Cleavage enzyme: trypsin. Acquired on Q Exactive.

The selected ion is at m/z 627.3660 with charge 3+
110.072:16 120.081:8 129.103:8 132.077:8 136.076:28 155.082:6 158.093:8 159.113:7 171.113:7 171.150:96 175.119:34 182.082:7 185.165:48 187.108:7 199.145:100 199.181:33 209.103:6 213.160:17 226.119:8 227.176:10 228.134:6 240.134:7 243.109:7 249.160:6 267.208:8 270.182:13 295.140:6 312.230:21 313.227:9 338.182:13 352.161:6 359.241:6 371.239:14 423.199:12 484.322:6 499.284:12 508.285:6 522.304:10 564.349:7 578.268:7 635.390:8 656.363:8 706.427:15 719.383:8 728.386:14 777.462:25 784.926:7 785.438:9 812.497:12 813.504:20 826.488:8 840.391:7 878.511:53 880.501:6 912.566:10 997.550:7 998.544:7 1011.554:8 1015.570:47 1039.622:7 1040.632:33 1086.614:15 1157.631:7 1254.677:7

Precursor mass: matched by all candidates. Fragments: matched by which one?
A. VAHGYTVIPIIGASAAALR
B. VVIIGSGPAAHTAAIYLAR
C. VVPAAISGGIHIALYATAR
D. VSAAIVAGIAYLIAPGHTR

B; VVIIGSGPAAHTAAIYLAR.

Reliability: 0.99
Peak annotations: 175.119: y1 | 359.241: y3 | 522.304: y4 | 635.390: y5 | 706.427: y6 | 777.462: y7 | 878.511: y8 | 1015.570: y9 | 508.285: y9^2+ | 1086.614: y10 | 1157.631: y11 | 1254.677: y12 | 656.363: y13^2+ | 728.386: y15^2+ | 784.926: y16^2+ | 199.145: b2 | 312.230: b3 | 158.093: y1-NH3 | 997.550: y9-H2O | 998.544: y9-NH3 | 499.284: y9-H2O^2+ | 719.383: y15-H2O^2+ | 171.150: a2 | 155.082: internal GP | 171.113: internal IG | 185.165: internal VI-CO | 199.181: internal II-CO | 209.103: internal AH | 213.160: internal VI | 226.119: internal GPA | 227.176: internal II | 240.134: internal PAA | 110.072: imm. H | 136.076: imm. Y